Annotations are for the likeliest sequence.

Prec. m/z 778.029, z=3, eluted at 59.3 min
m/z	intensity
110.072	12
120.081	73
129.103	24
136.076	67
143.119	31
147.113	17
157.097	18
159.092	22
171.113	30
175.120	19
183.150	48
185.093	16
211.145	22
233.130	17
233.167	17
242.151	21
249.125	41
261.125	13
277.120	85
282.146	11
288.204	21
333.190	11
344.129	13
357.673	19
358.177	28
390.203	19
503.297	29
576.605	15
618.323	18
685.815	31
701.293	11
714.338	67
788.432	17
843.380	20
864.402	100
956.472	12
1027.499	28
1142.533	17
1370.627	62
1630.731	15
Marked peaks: 110.072 = immonium H, 120.081 = immonium F, 136.076 = immonium Y, 157.097 = int. SP-CO, 175.120 = y1, 185.093 = int. SP, 233.130 = int. PY-CO, 242.151 = int. LQ, 249.125 = a2, 261.125 = int. PY, 277.120 = b2, 282.146 = int. SPP, 344.129 = int. PMD, 357.673 = y6++, 358.177 = int. PPY, 390.203 = b3, 685.815 = y12++, 714.338 = y6, 843.380 = y7, 864.402 = y15++, 956.472 = y8, 1027.499 = y9, 1142.533 = y10, 1370.627 = y12, 1630.731 = y14
Candidate: FELQSPPYPMDALEPHMSSR - confident
Modified residues: none | Molecular formula: C103H154N26O32S2 | Bond coverage: 11 of 19 | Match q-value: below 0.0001 | Residues whose order the peaks leave open: F1-E2, Q4-S5, P7-Y8, P9-M10, P15-S19

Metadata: Protein cleavage by trypsin. Fragmentation type: HCD.